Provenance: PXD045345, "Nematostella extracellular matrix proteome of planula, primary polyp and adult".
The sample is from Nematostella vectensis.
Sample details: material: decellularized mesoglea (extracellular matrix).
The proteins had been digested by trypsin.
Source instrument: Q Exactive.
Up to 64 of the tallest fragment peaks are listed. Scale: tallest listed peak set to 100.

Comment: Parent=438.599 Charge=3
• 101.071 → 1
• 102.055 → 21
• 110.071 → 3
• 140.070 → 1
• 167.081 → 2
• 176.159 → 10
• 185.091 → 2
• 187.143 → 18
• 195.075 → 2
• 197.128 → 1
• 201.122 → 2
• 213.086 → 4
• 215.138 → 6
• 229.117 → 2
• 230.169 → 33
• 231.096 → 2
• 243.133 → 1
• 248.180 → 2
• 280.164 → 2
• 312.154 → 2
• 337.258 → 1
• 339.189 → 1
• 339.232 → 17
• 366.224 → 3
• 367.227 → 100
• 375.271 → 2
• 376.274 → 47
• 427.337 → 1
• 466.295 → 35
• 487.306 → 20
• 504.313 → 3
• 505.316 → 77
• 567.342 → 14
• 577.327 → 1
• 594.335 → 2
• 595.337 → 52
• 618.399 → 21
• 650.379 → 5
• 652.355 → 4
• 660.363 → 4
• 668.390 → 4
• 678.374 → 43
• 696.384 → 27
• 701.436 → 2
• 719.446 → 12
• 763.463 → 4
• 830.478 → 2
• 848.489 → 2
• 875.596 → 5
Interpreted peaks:
- 376.274: y1
- 505.316: y2
- 618.399: y3
- 719.446: y4
- 848.489: y5
- 367.227: b1
- 466.295: b2
- 595.337: b3
- 696.384: b4
- 487.306: y2-H2O
- 701.436: y4-H2O
- 830.478: y5-H2O
- 577.327: b3-H2O
- 678.374: b4-H2O
- 339.232: a1
- 567.342: a3
- 668.390: a4
- 187.143: int TL-CO
- 197.128: int TL-H2O
- 201.122: int VE-CO
- 213.086: int ET-H2O
- 215.138: int TL
- 229.117: int VE
- 231.096: int ET
- 243.133: int LE
- 102.055: imm. E
- 110.071: imm. H
- 230.169: tag ion
Sequences that fit: {"(tmt)-HVETLEK(tmt)": "99%"}
Modifications: a TMT 6/10/11-plex tag on the N-terminus and a TMT 6/10/11-plex tag on K7
Matched intensity: 90%
Cleavages seen: 6 of 6
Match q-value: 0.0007
Source protein: Thypedin (NEMVEDRAFT_v1g238389, A7RHW3)
Taxon: Nematostella vectensis
Observed mass: 1312.775 Da
Order not fixed by the main ion series: none